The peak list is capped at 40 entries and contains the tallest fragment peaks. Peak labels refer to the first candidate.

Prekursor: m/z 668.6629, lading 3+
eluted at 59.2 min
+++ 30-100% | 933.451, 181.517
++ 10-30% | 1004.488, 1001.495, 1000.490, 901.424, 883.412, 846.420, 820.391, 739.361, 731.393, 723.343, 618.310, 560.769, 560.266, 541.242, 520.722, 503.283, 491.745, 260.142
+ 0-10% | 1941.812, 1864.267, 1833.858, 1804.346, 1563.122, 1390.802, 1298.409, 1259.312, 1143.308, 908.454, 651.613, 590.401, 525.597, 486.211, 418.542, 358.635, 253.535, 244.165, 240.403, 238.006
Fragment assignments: 260.142 -> b2; 491.745 -> b9-H2O²⁺; 503.283 -> y5; 541.242 -> int. PADWA; 618.310 -> y6; 731.393 -> y7; 820.391 -> b16-H2O²⁺; 846.420 -> y8; 883.412 -> b8-H2O; 901.424 -> b8; 933.451 -> y9; 1000.490 -> b9; 1001.495 -> b9 13C; 1004.488 -> y10
Call: MKPADWATVASDIDGVAEK - high, 90%
PTMs: none
Chemical formula: C87H138N22O30S
Calculated monoisotopic mass: 2002.9670 Da
Bond coverage: 8 of 18
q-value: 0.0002
Protein's organism: Chlamydomonas reinhardtii
Measured neutral mass: 2002.967 Da
Residues the ladder does not order: M1-K2, P3-T8, G15-K19

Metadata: Species: Chlamydomonas reinhardtii. Recorded for this sample: strain: CC-4422 (dhc1b-3, mt+); genotype: dhc1b-3 temperature-sensitive dynein-2 heavy chain mutant; material: cilia; treatment: 34 °C for 10 hours, in situ DSSO cross-linking; medium: Tris-acetate-phosphate (TAP); extract: DSSO cross-linked peptides, size exclusion chromatography fraction; fraction: SEC C4. For digestion, trypsin was used. Instrument of acquisition: Orbitrap Eclipse.